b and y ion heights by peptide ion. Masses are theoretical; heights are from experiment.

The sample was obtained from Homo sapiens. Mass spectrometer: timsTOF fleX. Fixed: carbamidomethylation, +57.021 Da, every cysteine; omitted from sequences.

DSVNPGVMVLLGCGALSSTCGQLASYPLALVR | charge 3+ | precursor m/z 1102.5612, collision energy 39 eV
899.429 50 b9
918.541 86 y8
982.517 71 y19^2
989.578 100 y9
1012.513 81 b10
1062.532 11 y20^2
1091.043 63 y21^2
1102.662 14 y10
1125.597 46 b11
1253.661 46 y24^2

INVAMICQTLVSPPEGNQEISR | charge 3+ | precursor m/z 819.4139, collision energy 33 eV
907.939 95 y16^2
932.443 26 y8
1029.496 100 y9
1030.001 54 y18^2
1031.501 44 b9
1126.549 63 y10

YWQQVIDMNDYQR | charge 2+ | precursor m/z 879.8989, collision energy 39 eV
705.336 88 b5
818.420 66 b6
933.446 17 b7
941.378 100 y7
1054.462 91 y8

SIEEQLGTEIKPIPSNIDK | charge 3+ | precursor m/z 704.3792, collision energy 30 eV
587.267 34 b5
706.393 17 y13^2
883.488 28 y8
891.486 50 y16^2
956.007 100 y17^2
987.463 22 b9
1100.547 21 b10

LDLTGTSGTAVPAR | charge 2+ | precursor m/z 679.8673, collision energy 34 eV
916.485 43 y10
917.457 100 b10
1016.526 45 b11
1017.532 67 y11
1130.616 13 y12

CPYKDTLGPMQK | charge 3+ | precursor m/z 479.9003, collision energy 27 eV
646.294 79 b11^2
673.370 100 y6
878.408 47 b7
889.445 16 y8
935.429 37 b8
1017.540 79 y9

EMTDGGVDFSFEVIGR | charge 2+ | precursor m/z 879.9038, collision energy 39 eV
952.372 83 b9
954.504 92 y8
1039.404 64 b10
1069.531 75 y9
1168.600 100 y10
1225.621 99 y11

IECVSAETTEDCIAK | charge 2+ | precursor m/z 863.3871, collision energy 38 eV
890.392 82 b8
937.430 54 y8
1066.472 58 y9
1120.483 12 b10
1137.509 36 y10
1224.541 100 y11

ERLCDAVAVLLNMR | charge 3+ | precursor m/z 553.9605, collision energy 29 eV
844.398 17 b7
915.435 52 b8
915.544 100 y8
986.582 76 y9
1014.504 47 b9

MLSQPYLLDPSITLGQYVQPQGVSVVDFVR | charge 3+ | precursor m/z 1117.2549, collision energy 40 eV
946.507 100 b8
977.541 98 y9
1061.534 96 b9
1105.600 45 y10
1145.115 82 y21^2
1202.629 21 y22^2
1202.653 45 y11

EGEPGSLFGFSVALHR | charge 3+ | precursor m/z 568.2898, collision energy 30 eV
670.304 79 b7
829.468 29 y7
874.394 15 b9
886.489 47 y8
1033.558 100 y9
1146.642 32 y10

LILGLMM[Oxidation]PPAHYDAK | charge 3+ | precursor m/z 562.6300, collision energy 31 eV
704.336 100 y6
885.494 59 b8
898.442 62 y8
1045.477 37 y9
1176.518 41 y10

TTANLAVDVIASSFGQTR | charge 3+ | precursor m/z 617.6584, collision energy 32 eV
853.416 66 y8
885.468 32 b9
966.500 38 y9
998.552 13 b10
1065.569 17 y10
1180.596 100 y11

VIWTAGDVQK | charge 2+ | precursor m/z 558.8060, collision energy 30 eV
743.372 38 b7
842.441 15 b8
904.452 94 y8
970.499 100 b9
1017.536 83 y9